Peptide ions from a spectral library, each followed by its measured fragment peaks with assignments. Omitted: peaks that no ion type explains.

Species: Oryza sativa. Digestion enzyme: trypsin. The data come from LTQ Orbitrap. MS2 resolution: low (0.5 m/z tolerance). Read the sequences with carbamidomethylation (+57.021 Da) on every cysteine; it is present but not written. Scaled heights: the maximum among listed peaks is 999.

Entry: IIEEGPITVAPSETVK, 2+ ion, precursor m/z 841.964
[485.2,73] "b_4"
[524.3,25] "b_5-H2O"
[542.3,62] "b_5"
[563.3,32] "y_5"
[639.2,29] "b_6"
[660.3,787] "y_6"
[664.4,39] "y_13²⁺"
[724.3,77] "a_7"
[728.9,227] "y_14²⁺"
[731.4,999] "y_7"
[732.5,67] "y_7 iso1"
[734.4,70] "b_7-H2O"
[752.4,120] "b_7"
[830.4,360] "y_8"
[931.5,480] "y_9"
[932.6,45] "y_9 iso1"
[934.5,239] "b_9-H2O"
[952.4,401] "b_9"
[1005.4,194] "b_10-H2O"
[1023.5,322] "b_10"
[1141.6,561] "y_11"
[1142.5,43] "y_11 iso1"
[1198.6,362] "y_12"
[1327.7,176] "y_13"
Est. probability: 99%

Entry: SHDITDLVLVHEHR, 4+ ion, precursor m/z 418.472
[277.7,176] "b_5²⁺"
[335.1,228] "b_6²⁺ or y_8³⁺"
[339.1,123] "y_5²⁺"
[373.3,161] "y_9³⁺"
[391.6,268] "b_7²⁺"
[395.7,893] "y_6²⁺"
[432.1,114] "b_8-H2O²⁺"
[441.2,100] "y_3"
[445.4,999] "y_7²⁺"
[453.2,77] "b_4"
[454.1,19] "b_4 iso1"
[497.9,28] "b_9²⁺"
[501.7,172] "y_8²⁺"
[554.1,108] "b_5"
[559.4,547] "y_9²⁺"
[651.3,450] "b_6-H2O"
[669.3,171] "b_6"
[670.3,27] "b_6 iso1"
[782.4,77] "b_7"
[783.3,33] "b_7 iso1"
Est. probability: 99%